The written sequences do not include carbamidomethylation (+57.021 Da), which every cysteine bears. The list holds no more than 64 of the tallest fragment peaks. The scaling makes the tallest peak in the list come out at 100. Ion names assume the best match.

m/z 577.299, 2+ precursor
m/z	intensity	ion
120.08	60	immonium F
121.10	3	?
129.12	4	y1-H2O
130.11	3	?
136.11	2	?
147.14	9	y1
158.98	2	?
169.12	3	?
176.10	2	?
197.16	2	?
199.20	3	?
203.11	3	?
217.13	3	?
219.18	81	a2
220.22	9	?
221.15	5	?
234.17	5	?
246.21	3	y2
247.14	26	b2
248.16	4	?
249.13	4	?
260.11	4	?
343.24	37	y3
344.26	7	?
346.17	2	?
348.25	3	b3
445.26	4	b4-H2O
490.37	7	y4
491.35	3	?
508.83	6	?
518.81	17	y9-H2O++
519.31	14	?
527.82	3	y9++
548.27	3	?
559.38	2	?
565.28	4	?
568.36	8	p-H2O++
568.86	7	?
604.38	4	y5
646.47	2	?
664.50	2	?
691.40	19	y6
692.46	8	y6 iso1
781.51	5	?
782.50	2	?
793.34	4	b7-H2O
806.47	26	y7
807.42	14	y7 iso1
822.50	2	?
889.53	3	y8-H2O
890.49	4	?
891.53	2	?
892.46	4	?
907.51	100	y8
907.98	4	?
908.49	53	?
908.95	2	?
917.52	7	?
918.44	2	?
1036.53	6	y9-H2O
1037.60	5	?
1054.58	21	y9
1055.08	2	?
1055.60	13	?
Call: VFTDSNFPVK
How sure: 99%
PTMs: none | Chemical formula: C54H80N12O16 | Bond coverage: 9 of 9 | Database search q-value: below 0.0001 | Protein match: Methylmalonyl-CoA mutase, large subunit (Nmar_0954, A9A2D9) | Location: 15-24 | Order not shown by the fragments: none

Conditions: Sample origin: Nitrosopumilus maritimus SCM1. Conditions of this sample: strain: SCM1; material: whole cells; medium: trace metal clean medium with 1 mM ammonia. Enzyme: trypsin. The data come from Orbitrap Fusion. Fragment m/z values are accurate only to about 0.5.